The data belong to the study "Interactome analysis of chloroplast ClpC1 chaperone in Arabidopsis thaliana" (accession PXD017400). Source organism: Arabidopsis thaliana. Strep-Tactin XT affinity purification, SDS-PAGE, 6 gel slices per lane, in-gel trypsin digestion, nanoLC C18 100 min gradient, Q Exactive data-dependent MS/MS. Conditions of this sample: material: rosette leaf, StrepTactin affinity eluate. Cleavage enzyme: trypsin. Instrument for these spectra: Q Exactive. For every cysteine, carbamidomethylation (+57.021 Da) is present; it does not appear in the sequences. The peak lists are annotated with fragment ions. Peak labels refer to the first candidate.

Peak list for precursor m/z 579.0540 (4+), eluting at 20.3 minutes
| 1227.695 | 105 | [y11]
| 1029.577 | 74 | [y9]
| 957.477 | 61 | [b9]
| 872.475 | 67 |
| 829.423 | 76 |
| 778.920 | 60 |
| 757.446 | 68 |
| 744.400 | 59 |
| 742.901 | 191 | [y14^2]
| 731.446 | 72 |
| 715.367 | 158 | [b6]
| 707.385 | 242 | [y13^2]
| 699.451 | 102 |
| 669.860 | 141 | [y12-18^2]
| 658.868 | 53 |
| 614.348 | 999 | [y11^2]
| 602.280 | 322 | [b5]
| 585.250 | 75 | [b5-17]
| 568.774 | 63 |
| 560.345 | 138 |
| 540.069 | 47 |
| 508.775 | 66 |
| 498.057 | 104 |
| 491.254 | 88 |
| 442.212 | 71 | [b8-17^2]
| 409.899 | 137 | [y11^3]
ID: KEDTQLNAGEPTEEGIKNVIK
Confidence: 90%
Modified residues: none | Monoisotopic mass: 2312.1860 Da | Measured neutral mass: 2312.187 Da | Order not fixed by the main ion series: K1-Q5, P11-T12, E13-K21